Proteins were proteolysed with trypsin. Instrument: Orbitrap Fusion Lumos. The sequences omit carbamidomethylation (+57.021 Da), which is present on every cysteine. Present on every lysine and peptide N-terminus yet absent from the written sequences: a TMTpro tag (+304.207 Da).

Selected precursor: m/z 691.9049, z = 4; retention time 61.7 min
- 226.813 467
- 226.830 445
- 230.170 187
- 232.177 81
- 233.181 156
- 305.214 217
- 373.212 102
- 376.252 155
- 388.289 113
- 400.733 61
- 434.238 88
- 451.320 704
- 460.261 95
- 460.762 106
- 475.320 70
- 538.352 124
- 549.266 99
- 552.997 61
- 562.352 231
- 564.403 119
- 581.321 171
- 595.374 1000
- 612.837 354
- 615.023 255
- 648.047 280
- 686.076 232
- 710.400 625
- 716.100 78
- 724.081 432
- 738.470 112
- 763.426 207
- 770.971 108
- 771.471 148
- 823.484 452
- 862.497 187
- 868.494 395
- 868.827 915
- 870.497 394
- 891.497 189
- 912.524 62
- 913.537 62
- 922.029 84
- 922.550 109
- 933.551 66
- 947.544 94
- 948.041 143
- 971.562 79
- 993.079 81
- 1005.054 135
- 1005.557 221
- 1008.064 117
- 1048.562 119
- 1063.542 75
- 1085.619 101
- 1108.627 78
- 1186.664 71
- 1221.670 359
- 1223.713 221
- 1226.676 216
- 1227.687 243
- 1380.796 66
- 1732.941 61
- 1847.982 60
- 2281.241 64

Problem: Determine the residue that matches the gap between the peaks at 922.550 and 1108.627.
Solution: A difference of 186.077 is observed; it matches tryptophan (W), residue mass 186.079.

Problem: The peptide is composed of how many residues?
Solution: Peptide length = 14 residues.

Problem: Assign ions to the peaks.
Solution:
y1 +K	451.32
y2 +S	538.35
y3 +G	595.37
y4 +N(+0.98)	710.40
y5 +L	823.48
y6 +V	922.55
y7 +W	1108.63
y8++ +K	770.97
b1 +A	376.25
b6++	612.84
b7+++ +K	553.00
b8++ +W	922.03
b8+++	615.02
b9++ +V	971.56
b9+++	648.05
b11++ +LN(+0.98)	1085.62
b11+++	724.08
y13-NH3++	1186.66
cleaved tag	305.21
y8++ isotope	771.47

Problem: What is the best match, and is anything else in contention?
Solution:
1) AEDKGDKWVLN(+0.98)GSK, very high